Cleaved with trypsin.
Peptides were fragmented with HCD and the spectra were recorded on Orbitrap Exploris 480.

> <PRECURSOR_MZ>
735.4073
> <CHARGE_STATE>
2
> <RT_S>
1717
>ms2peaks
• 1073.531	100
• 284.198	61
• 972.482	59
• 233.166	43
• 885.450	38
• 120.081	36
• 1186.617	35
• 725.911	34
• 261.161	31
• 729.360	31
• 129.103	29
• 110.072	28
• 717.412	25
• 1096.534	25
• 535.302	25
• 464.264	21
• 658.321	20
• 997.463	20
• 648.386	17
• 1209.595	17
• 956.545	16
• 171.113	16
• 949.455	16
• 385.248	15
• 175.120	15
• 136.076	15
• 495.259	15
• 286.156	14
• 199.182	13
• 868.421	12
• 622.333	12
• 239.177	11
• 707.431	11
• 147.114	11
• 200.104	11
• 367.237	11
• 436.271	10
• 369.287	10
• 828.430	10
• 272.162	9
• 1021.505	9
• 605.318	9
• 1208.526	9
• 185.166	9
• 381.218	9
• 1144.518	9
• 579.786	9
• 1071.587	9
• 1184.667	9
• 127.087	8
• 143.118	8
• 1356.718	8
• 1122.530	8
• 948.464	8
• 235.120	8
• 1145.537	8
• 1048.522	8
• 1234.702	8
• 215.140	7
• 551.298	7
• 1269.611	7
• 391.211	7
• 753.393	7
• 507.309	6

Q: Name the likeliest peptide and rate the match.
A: IGIITSGVAYNYAK
Confidence: secure

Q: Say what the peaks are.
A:
129.103 y1-H2O
136.076 imm Y
143.118 a2
147.114 y1
171.113 b2
215.140 internal-IT
284.198 b3
381.218 y3
385.248 internal-GIIT
495.259 y4
658.321 y5
729.360 y6
828.430 y7
868.421 y8-NH3
885.450 y8
972.482 y9
1071.587 b11-H2O
1073.531 y10
1186.617 y11
1356.718 y13

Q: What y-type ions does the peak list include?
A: y1, y3, y4, y5, y6, y7, y8, y9, y10, y11 and y13.

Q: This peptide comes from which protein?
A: Indolepyruvate oxidoreductase subunit IorA (iorA2, Q6LZB6, Methanococcus maripaludis), residues 229 to 242.